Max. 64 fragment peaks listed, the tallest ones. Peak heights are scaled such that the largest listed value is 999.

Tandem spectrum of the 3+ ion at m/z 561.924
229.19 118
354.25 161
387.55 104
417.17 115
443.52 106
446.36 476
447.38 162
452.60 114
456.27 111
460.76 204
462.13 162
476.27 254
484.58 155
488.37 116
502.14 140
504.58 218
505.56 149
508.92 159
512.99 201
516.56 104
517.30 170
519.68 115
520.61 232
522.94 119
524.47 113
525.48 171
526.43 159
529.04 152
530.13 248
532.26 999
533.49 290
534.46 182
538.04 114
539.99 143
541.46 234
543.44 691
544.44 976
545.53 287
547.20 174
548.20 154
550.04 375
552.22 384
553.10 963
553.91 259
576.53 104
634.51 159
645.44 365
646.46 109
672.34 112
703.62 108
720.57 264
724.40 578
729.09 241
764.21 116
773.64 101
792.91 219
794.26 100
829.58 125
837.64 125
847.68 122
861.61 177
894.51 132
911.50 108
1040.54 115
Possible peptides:
1. VKDEM(diox)EM(ox)QLDELR [80%]
Precursor neutral mass: 1682.750 Da
Explained peaks: {"387.55": "y6(2+)", "417.17": "y3", "456.27": "b7(2+)", "460.76": "y7(2+)", "525.48": "y8(2+)", "532.26": "y4", "634.51": "b10(2+)", "645.44": "y5", "646.46": "y5 M+1", "729.09": "y11(2+)", "764.21": "b6", "792.91": "y12(2+)", "911.50": "b7"}

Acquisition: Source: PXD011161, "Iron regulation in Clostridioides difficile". The sample material stems from Clostridioides difficile 050-P50-2011. Sample details: material: cells (cytoplasmic proteome); genotype: wild type; treatment: high iron; dose: 15 µM iron; time: exponential growth phase; medium: Clostridium difficile minimal medium (CDMM). Enzyme: trypsin. Fragmentation by CID; spectra measured on LTQ Orbitrap Elite. Low-resolution MS/MS; allow 0.5 m/z on fragment masses.